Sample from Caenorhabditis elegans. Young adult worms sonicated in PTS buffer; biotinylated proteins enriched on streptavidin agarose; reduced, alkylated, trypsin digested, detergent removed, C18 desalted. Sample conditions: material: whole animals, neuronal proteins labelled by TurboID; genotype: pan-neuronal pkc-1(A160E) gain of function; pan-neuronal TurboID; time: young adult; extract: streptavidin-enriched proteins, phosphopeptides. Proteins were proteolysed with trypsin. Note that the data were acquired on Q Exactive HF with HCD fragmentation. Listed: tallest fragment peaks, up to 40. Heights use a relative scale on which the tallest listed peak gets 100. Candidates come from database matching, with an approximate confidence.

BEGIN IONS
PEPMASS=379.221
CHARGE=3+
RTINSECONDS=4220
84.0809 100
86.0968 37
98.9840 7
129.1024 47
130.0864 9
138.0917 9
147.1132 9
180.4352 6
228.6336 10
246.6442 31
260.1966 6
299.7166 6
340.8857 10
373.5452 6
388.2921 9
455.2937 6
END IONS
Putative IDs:
- KLES[Phospho]PIKLK (confidence 99%)
Calculated mass: 1134.6414 Da
Intensity explained: 77%
Bond coverage: 4 of 8
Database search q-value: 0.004
Stretches of unproven order: K1-S4, P5-I6
Peak identities:
  84.0809 imm K-NH3
  86.0968 imm L/I
  129.1024 y1-H2O
  130.0864 y1-NH3
  147.1132 y1
  260.1966 y2
  299.7166 y5^2
  373.5452 parent-NH3^3
  388.2921 y3
  455.2937 y8-H3PO4^2